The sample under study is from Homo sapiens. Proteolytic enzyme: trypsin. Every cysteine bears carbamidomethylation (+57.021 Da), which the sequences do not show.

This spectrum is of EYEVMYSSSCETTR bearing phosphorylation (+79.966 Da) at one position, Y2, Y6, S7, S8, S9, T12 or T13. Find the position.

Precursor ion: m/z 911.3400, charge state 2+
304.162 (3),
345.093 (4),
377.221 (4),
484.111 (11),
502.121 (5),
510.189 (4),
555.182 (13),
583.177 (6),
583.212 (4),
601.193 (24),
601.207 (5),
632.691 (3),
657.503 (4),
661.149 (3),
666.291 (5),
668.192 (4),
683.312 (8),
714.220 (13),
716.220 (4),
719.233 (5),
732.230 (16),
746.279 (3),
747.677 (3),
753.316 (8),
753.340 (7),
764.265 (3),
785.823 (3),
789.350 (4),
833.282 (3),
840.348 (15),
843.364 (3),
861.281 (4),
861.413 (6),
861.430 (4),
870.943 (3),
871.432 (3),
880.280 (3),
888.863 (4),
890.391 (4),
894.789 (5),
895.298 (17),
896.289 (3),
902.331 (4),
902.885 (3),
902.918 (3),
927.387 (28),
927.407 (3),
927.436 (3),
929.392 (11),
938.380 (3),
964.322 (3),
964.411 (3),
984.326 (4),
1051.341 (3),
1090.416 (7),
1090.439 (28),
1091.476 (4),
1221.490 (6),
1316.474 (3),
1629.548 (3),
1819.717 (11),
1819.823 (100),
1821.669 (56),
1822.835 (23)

Y2 fits b4 at 601.193, b5 at 732.230 and y9 at 1090.439; the alternative, Y6, fails to. Compatible with b4 at 601.193, y8 at 927.387 and y9 at 1090.439: Y2. Not compatible: S7. Localization to Y2 is in line with b4 at 601.193, y8 at 927.387 and y9 at 1090.439; localization to S8 is not. The peptide is EY(ph)EVMYSSSCETTR; the site is Y2.

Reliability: 0.99
Fragment ions: 377.221: y3; 484.111: b3-H2O; 502.121: b3; 583.177: b4-H2O; 601.193: b4; 666.291: y5; 714.220: b5-H2O; 732.230: b5; 753.316: y6; 840.348: y7; 895.298: b6; 902.331: p-H2O 2+; 927.387: y8; 964.322: b7-H2O; 1051.341: b8-H2O; 1090.439: y9; 1221.490: y10; 1629.548: b13-H2O; 1821.669: p